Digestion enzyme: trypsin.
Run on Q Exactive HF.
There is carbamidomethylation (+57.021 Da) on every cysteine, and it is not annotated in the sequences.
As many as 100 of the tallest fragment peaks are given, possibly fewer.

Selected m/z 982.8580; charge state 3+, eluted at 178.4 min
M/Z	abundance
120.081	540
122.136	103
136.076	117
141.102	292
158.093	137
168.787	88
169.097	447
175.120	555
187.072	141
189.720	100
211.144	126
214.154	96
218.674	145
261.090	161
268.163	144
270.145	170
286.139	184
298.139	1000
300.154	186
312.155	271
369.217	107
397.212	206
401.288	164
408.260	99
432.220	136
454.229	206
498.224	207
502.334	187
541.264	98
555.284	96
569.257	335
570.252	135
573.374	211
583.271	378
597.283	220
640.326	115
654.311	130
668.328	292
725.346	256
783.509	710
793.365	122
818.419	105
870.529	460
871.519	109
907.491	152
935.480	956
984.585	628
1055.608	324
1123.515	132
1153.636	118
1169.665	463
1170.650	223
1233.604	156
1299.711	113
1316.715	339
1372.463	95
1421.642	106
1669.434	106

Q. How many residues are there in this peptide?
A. 29 residues.

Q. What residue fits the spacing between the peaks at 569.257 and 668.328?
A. The gap is 99.071, which matches valine (V), residue mass 99.068.

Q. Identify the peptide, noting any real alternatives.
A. APVDGEVGPIPAEVGELFNANSPLATLIR
Estimated confidence: 99%

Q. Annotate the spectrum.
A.
175.120 → y1
401.288 → y3
502.334 → y4
573.374 → y5
783.509 → y7
870.529 → y8
984.585 → y9
1055.608 → y10
1169.665 → y11
1316.715 → y12
169.097 → b2
268.163 → b3
569.257 → b6
668.328 → b7
725.346 → b8
935.480 → b10
158.093 → y1-NH3
1299.711 → y12-NH3
141.102 → a2
541.264 → a6
640.326 → a7
907.491 → a10
187.072 → int GE
211.144 → int PI
286.139 → int GEV
298.139 → int PAE
300.154 → int AEV
312.155 → int PVD
454.229 → int PAEVG
583.271 → int PAEVGE
120.081 → Imm-F

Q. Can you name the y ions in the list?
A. y1, y3, y4, y5, y7, y8, y9, y10, y11 and y12.